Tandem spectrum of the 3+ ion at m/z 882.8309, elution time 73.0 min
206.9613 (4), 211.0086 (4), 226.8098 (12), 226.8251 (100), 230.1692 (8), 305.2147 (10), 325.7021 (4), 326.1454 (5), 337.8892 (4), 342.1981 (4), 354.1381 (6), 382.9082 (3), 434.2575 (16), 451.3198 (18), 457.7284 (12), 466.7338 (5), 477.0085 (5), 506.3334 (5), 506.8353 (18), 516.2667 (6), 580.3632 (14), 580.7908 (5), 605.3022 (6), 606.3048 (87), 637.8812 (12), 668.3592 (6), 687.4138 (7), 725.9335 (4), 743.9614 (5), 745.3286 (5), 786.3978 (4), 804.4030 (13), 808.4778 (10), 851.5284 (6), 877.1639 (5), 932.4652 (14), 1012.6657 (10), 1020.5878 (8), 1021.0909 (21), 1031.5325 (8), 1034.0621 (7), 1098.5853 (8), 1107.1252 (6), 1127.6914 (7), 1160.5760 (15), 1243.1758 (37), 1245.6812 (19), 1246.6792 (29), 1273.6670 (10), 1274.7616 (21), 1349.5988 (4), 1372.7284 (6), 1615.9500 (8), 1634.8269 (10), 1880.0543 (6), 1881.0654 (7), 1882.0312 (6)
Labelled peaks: 451.3198 y1 +K(tmtpro); 580.3632 y2 +E; 1012.6657 y3 +K(tmtpro); 506.8353 y3++; 1127.6914 y4 +D; 1274.7616 y5 +F; 637.8812 y5++; 687.4138 y6++ +V; 743.9614 y7++ +L; 1615.9500 y8 +E; 808.4778 y8++; 1021.0909 y12++; 1107.1252 y14++ +GD; 434.2575 b1 +(tmtpro)-E; 606.3048 b3 +GD; 804.4030 b5 +PT; 932.4652 b6 +Q; 1031.5325 b7 +V; 1160.5760 b8 +E; 1273.6670 b9 +L; 1372.7284 b10 +V; 1634.8269 b12 +FD; 1034.0621 b13++ +K(tmtpro); 1098.5853 b14++ +E; 786.3978 b5-H2O; 877.1639 precursor-NH3+++; 668.3592 int(PTQVEL); 305.2147 intact tag
Proposed peptide: (tmtpro)-EGDPTQVELVFDK(tmtpro)EK(tmtpro) (99%)
Molecular formula: C100[13C]21H195N21[15N]6O37
Calculated monoisotopic mass: 2645.4734 Da
Mass error: -0.9 ppm
Matched intensity: 54%
Protein: Penicillin-binding protein 1B (mrcB, Q6MI27)
Measured neutral mass: 2645.471 Da
Residues whose order the peaks leave open: G2-D3, P4-T5

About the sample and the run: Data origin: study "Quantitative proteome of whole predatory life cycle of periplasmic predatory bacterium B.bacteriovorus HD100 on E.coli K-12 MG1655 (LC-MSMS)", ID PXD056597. Sample source (organism): Bdellovibrio bacteriovorus HD100. Recorded for this sample: strain: HD100 and K-12 MG1655; material: cell pellet; genotype: wild type; medium: Ca/HEPES buffer. Enzyme used for proteolysis: trypsin. Source instrument: Orbitrap Fusion Lumos.